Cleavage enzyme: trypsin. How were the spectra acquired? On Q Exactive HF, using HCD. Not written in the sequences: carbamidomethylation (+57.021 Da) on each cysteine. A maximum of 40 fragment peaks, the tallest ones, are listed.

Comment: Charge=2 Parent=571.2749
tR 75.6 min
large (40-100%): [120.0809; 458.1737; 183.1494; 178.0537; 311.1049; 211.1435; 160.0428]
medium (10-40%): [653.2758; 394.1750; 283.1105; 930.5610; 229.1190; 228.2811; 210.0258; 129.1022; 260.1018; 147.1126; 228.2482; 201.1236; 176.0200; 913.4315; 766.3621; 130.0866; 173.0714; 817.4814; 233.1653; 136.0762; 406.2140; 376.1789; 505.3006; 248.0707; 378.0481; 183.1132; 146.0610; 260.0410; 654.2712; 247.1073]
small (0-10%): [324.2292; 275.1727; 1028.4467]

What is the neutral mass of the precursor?
The m/z less the proton mass (1.00728), all multiplied by 2, is 1140.535 Da.

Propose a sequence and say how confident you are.
LDFISCMQK (very strong, 99%)

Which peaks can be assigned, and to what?
120.0809 Imm-F, 129.1022 y1-H2O, 130.0866 y1-NH3, 147.1126 y1, 201.1236 a2, 229.1190 b2, 275.1727 y2, 406.2140 y3, 653.2758 y5, 766.3621 y6, 913.4315 y7

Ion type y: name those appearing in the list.
y1, y2, y3, y5, y6 and y7.

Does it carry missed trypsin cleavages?
Zero missed sites.